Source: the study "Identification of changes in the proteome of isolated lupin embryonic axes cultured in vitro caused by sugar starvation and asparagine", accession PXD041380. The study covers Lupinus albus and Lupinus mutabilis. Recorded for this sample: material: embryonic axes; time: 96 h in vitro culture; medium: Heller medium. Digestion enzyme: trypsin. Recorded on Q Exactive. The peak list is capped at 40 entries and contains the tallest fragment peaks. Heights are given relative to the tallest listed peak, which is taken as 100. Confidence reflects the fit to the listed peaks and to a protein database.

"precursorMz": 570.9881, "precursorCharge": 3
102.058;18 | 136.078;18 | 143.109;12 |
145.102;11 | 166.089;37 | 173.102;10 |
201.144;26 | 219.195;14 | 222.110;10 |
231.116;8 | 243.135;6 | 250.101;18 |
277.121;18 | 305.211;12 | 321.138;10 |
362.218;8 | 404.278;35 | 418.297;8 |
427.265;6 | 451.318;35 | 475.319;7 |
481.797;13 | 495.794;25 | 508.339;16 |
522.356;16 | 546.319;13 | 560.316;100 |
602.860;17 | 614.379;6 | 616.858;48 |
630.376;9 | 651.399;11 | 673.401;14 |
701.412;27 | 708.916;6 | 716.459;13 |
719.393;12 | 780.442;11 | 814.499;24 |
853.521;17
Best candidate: (+304.21)-GLLQHHEIIAEF [0.98]
Modifications: an iTRAQ 8-plex tag on the N-terminus; Elemental formula: C72[13C]7H123N20[15N]O21; Monoisotopic mass: 1709.9408 Da; Mass error: +1.0 ppm; Explained intensity: 43%; Backbone bonds with an ion: 9 of 11; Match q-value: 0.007; Neutral mass: 1709.942 Da; Termini: one end was not made by the enzyme
Fragment matches:
m/z 166.089: y1
m/z 475.319: b2
m/z 716.459: b4
m/z 853.521: b5
m/z 427.265: b5++
m/z 495.794: b6++
m/z 560.316: b7++
m/z 616.858: b8++
m/z 673.401: b9++
m/z 708.916: b10++
m/z 277.121: y2-H2O
m/z 243.135: internal EI
m/z 305.211: whole tag